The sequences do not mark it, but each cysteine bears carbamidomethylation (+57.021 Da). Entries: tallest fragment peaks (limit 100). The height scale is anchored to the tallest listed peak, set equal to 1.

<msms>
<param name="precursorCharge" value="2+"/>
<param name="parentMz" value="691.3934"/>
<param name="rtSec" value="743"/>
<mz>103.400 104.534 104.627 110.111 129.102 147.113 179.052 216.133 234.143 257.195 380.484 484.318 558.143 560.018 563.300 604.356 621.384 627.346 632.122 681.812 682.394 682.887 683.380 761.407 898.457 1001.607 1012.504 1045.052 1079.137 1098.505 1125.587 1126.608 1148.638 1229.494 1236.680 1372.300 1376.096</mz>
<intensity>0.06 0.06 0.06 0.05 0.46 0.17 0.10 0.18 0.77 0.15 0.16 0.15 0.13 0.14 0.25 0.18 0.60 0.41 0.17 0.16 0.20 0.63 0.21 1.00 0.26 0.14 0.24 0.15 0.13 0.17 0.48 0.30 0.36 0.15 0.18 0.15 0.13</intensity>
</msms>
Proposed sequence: KKLNHPSLTESK 0.99
Elemental formula: C60H104N18O19
Calculated mass: 1380.7725 Da
Error: -0.2 ppm
Backbone bonds with an ion: 7 of 11
Residues whose order the peaks leave open: P6-E10
Interpreted peaks: 129.102 -> y1-H2O, 147.113 -> y1, 216.133 -> y2-H2O, 234.143 -> y2, 257.195 -> b2, 484.318 -> b4, 563.300 -> y10++, 604.356 -> b5-NH3, 621.384 -> b5, 627.346 -> y11++, 682.394 -> p-H2O++, 682.887 -> p-NH3++, 761.407 -> y7, 898.457 -> y8, 1001.607 -> b9-H2O, 1012.504 -> y9, 1125.587 -> y10, 1148.638 -> b10, 1236.680 -> y11-NH3

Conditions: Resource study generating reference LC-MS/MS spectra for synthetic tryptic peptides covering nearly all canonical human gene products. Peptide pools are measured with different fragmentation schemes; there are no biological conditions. Fragmentation was done with HCD. No biological sample was used; the peptides were synthesised.